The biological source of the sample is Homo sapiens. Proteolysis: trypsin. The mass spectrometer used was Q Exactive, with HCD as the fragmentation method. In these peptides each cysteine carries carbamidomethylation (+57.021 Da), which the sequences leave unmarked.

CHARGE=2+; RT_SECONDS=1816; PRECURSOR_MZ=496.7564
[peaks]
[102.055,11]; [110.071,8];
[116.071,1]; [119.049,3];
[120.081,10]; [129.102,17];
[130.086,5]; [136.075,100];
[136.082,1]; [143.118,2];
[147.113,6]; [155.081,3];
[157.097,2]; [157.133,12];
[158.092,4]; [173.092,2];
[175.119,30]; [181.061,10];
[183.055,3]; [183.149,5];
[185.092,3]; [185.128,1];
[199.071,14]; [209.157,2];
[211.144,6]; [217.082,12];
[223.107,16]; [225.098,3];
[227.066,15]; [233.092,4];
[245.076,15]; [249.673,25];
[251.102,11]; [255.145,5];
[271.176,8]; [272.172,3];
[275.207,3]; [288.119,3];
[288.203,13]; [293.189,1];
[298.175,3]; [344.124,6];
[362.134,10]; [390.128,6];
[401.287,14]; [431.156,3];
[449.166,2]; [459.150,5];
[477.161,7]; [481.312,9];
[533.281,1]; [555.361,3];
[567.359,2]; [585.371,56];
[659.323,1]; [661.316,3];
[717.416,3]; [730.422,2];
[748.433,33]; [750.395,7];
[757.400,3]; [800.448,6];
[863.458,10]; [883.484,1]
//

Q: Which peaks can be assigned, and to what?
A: [(136.08, "immonium Y"), (585.37, "y5"), (748.43, "y6"), (175.12, "y1"), (249.67, "y4 2+"), (223.11, "int. YS-CO"), (245.08, "b2"), (227.07, "b2-H2O"), (401.29, "y3"), (288.20, "y2"), (217.08, "a2"), (251.10, "int. YS"), (102.06, "a1"), (863.46, "y7"), (481.31, "y4-NH3"), (271.18, "y2-NH3"), (477.16, "b4-H2O"), (211.14, "int. PL"), (390.13, "b3-H2O"), (183.15, "int. PL-CO"), (233.09, "int. YS-H2O"), (158.09, "y1-NH3"), (298.18, "int. SPL"), (185.09, "int. SP"), (567.36, "y5-H2O"), (730.42, "y6-H2O"), (157.10, "int. SP-CO"), (293.19, "y5 2+")]

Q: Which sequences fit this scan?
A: EDYSPLIR [99%]

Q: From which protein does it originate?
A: Ubiquitin-protein ligase E3A (UBE3A, Q05086), residues 144 to 151.

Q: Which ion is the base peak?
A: The peak at m/z 136.075 comes from immonium Y, that is, the immonium ion of tyrosine.

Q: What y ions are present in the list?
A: y1, y2, y3, y4, y5, y6 and y7.

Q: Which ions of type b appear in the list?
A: b2.